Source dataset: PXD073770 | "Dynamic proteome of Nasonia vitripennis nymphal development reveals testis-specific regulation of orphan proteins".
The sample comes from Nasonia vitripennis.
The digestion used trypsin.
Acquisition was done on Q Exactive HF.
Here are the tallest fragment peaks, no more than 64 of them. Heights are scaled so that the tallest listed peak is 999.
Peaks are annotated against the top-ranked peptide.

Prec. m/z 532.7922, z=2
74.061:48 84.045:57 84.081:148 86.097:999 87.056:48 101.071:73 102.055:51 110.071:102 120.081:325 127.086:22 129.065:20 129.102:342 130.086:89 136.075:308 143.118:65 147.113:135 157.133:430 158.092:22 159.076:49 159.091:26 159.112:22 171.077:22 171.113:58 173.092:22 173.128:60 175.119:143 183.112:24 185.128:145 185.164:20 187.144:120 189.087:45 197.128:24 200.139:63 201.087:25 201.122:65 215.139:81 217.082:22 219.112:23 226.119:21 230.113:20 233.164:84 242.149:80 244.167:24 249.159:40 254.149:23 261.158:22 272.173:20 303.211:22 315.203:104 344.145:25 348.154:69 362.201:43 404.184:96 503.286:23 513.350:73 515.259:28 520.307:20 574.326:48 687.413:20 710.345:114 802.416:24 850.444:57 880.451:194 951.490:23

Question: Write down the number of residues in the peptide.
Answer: It contains 10 residues.

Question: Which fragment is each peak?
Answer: 147.113 is y1 | 362.201 is y3 | 710.345 is y6 | 880.451 is y8 | 185.128 is b2 | 242.149 is b3 | 129.102 is y1-H2O | 130.086 is y1-NH3 | 157.133 is a2 | 143.118 is int IG-CO | 171.113 is int IG | 173.128 is int LS-CO | 183.112 is int LS-H2O | 201.122 is int LS | 74.061 is immonium T | 84.081 is immonium K-NH3 | 86.097 is immonium L/I | 87.056 is immonium N | 120.081 is immonium F

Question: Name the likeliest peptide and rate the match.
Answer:
1) AIGLSNFNTK 90%

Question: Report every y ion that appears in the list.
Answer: y1, y3, y6 and y8.

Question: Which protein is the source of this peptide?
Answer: NADP-dependent oxidoreductase domain-containing protein (100116672, A0A7M7G327), residues 162 to 171.

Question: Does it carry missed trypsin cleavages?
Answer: No missed sites.